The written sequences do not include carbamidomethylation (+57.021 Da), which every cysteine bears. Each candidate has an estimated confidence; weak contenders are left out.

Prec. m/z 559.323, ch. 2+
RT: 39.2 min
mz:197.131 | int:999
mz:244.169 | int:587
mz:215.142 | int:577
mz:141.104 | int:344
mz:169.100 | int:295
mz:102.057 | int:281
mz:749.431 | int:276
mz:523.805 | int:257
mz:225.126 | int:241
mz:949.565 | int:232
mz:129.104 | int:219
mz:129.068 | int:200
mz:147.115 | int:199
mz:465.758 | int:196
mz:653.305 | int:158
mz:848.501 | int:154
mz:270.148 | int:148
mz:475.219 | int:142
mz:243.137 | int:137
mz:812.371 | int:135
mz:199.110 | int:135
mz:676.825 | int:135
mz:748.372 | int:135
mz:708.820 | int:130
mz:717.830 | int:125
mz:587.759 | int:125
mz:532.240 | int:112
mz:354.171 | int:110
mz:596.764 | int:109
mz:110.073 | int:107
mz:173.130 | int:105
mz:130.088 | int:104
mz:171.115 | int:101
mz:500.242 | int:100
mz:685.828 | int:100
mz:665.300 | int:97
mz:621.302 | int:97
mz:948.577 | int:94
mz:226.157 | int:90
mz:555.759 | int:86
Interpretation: APTVYQTIPK
P(correct): 0.99
PTMs: none | Formula: C52H84N12O15 | Monoisotopic mass: 1116.6179 Da | Bonds covered: 6 of 9 | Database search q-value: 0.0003 | Protein: Phenylalanine--tRNA ligase beta subunit (pheT, A0A7Z8CXK6) | Protein positions: 707-716 | Taxon: Carnobacterium divergens | Order not shown by the fragments: Y5-I8
Ions assigned:
mz:197.131 | int:999 | id:n/a
mz:244.169 | int:587 | id:y2+
mz:215.142 | int:577 | id:n/a
mz:141.104 | int:344 | id:a2+
mz:169.100 | int:295 | id:b2+
mz:102.057 | int:281 | id:n/a
mz:749.431 | int:276 | id:y6+
mz:523.805 | int:257 | id:y9++
mz:225.126 | int:241 | id:n/a
mz:949.565 | int:232 | id:n/a
mz:129.104 | int:219 | id:y1-H2O+
mz:129.068 | int:200 | id:n/a
mz:147.115 | int:199 | id:y1+
mz:465.758 | int:196 | id:n/a
mz:653.305 | int:158 | id:n/a
mz:848.501 | int:154 | id:y7+
mz:270.148 | int:148 | id:b3+
mz:475.219 | int:142 | id:n/a
mz:243.137 | int:137 | id:n/a
mz:812.371 | int:135 | id:n/a
mz:199.110 | int:135 | id:n/a
mz:676.825 | int:135 | id:n/a
mz:748.372 | int:135 | id:n/a
mz:708.820 | int:130 | id:n/a
mz:717.830 | int:125 | id:n/a
mz:587.759 | int:125 | id:n/a
mz:532.240 | int:112 | id:n/a
mz:354.171 | int:110 | id:n/a
mz:596.764 | int:109 | id:n/a
mz:110.073 | int:107 | id:n/a
mz:173.130 | int:105 | id:n/a
mz:130.088 | int:104 | id:y1-NH3+
mz:171.115 | int:101 | id:n/a
mz:500.242 | int:100 | id:n/a
mz:685.828 | int:100 | id:n/a
mz:665.300 | int:97 | id:n/a
mz:621.302 | int:97 | id:n/a
mz:948.577 | int:94 | id:n/a
mz:226.157 | int:90 | id:y2-H2O+
mz:555.759 | int:86 | id:n/a

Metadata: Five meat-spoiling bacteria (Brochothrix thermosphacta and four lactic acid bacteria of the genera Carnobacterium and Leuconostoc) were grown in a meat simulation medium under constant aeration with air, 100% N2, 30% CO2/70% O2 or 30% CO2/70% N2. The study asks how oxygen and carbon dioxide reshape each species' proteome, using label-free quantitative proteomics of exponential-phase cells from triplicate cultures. Digestion of the proteins employed trypsin. Peptides were fragmented with HCD and the spectra were recorded on Q Exactive HF-X.